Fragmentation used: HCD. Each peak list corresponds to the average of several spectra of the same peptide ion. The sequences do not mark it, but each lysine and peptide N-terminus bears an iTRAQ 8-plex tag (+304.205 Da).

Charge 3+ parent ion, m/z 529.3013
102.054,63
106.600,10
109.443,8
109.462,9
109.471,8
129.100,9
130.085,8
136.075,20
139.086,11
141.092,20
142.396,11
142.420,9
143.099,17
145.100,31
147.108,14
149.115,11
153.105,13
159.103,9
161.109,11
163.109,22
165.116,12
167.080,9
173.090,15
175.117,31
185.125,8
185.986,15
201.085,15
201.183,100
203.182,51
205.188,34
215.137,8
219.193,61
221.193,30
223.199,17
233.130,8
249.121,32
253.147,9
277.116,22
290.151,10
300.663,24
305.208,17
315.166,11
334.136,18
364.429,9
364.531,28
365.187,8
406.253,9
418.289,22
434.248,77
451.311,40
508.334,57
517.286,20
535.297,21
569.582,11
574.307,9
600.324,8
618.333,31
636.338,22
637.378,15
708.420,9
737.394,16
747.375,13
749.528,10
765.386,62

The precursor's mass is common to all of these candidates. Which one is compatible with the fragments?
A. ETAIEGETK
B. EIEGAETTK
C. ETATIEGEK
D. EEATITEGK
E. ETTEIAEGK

E

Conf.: 0.99
Annotated peaks:
immonium E	102.054
cleaved tag	305.208
a1	406.253
b1	434.248
y1	451.311
y2	508.334
b2-H2O	517.286
b2	535.297
b3-H2O	618.333
b3	636.338
y3	637.378
y4	708.420
a4	737.394
b4-H2O	747.375
b4	765.386